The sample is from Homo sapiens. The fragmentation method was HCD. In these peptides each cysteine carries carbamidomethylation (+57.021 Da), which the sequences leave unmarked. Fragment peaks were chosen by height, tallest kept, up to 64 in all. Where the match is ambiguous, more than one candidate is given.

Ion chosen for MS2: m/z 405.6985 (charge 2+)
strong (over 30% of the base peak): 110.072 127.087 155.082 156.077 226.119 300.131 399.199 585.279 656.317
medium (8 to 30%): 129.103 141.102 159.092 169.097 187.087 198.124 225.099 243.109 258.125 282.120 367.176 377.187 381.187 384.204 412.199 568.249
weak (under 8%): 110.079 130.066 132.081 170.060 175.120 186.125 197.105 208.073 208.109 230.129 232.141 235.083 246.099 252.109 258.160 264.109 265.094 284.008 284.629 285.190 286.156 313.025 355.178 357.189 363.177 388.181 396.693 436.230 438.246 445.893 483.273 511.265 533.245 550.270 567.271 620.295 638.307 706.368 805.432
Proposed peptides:
- GPAWVGSH [99%]
Mods: none
Elemental formula: C37H51N11O10
Calculated monoisotopic mass: 809.3820 Da
Protein: Thyroid receptor-interacting protein 6 (TRIP6, Q15654)
Position in protein: 65-72
Neutral mass: 809.382 Da
Order not fixed by the main ion series: none
Annotation: {"110.07": "Imm-H", "127.09": "a2", "141.10": "internal PA-CO", "155.08": "b2", "156.08": "y1", "159.09": "Imm-W", "169.10": "internal PA", "198.12": "a3", "208.11": "b3-H2O", "225.10": "y2-H2O", "226.12": "b3", "230.13": "internal AW-CO", "243.11": "y2", "258.13": "internal AW", "258.16": "internal WV-CO", "282.12": "y3-H2O", "286.16": "internal WV", "300.13": "y3", "355.18": "internal PAW", "377.19": "y7^2+", "381.19": "y4-H2O", "384.20": "a4", "396.69": "p-H2O^2+", "399.20": "y4", "412.20": "b4", "483.27": "a5", "511.27": "b5", "567.27": "y5-H2O", "585.28": "y5", "638.31": "y6-H2O", "656.32": "y6"}